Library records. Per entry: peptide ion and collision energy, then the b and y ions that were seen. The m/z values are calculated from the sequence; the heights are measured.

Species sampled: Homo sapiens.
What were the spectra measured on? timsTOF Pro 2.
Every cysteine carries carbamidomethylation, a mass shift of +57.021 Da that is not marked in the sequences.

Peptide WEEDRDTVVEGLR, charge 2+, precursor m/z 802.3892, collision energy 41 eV
316.129  51 b_2
345.224  50 y_3
831.327  100 b_6
1031.443  35 b_8
1259.554  36 b_10
1429.659  39 b_12

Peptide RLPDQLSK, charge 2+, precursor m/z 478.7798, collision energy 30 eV
482.272  90 b_4
610.331  53 b_5
687.367  39 y_6
723.415  100 b_6
800.451  32 y_7
810.447  29 b_7

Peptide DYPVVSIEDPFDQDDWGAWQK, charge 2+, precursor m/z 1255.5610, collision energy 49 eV
376.150  39 b_3
461.251  41 y_3
475.219  38 b_4
532.288  60 y_4
574.287  13 b_5
589.309  100 y_5
661.319  42 b_6
774.403  36 b_7
775.389  64 y_6
890.416  45 y_7
903.446  36 b_8
1005.442  34 y_8
1018.473  72 b_9
1133.501  20 y_9
1248.528  23 y_10
1262.594  38 b_11
1377.621  24 b_12
1492.649  54 y_12
1505.679  36 b_13
1607.676  23 y_13
1620.706  29 b_14

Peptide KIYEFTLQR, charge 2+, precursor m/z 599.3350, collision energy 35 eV
242.186  39 b_2
517.309  52 y_4
534.292  98 b_4
664.378  63 y_5
681.361  36 b_5
793.420  80 y_6
956.484  100 y_7
1069.568  67 y_8

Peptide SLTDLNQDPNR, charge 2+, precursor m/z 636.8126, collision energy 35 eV
386.215  100 y_3
417.198  34 b_4
501.242  39 y_4
629.300  41 y_5
743.343  41 y_6
856.427  44 y_7
971.454  21 y_8
1072.502  29 y_9
1098.506  18 b_10

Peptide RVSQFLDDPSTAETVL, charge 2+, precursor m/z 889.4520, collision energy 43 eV
461.261  83 y_4
471.267  70 b_4
618.336  12 b_5
731.420  58 b_6
817.430  62 y_8
846.447  100 b_7
932.457  46 y_9
961.474  77 b_8
1145.559  49 b_10
1160.568  67 y_11
1246.606  42 b_11
1317.643  11 b_12
1446.686  41 b_13
1547.734  49 b_14
1646.802  34 b_15

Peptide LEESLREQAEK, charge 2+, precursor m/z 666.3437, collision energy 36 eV
475.251  49 y_4
760.395  97 y_6
857.436  61 b_7
873.479  100 y_7
960.511  35 y_8
985.495  29 b_8
1185.575  33 b_10

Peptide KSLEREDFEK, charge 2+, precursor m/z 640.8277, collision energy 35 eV
276.155  53 y_2
614.362  47 b_5
743.405  100 b_6
858.432  96 b_7
1134.543  71 b_9
1152.553  43 y_9

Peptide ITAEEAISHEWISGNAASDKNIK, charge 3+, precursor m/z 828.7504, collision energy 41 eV
215.139  28 b_2
374.240  29 y_3
388.219  49 y_7 2+
415.219  25 b_4
502.335  32 y_4
509.270  38 y_10 2+
541.262  38 b_10 2+
552.786  42 y_11 2+
615.298  54 b_6
634.301  68 b_11 2+
704.394  37 y_6
728.383  100 b_7
734.359  46 b_13 2+
775.431  28 y_7
815.415  28 b_8
819.892  41 b_15 2+
846.468  32 y_8
855.410  39 b_16 2+
878.934  28 y_16 2+
935.476  32 y_17 2+
952.473  21 b_9
960.511  50 y_9
970.995  31 y_18 2+
1017.532  21 y_10
1035.516  82 y_19 2+
1081.516  29 b_10
1100.037  40 y_20 2+
1104.564  21 y_11
1135.556  45 y_21 2+
1186.080  37 y_22 2+
1217.648  15 y_12
1267.595  14 b_11
1380.679  29 b_12
1403.728  50 y_13
1467.711  10 b_13
1524.733  19 b_14
1532.770  19 y_14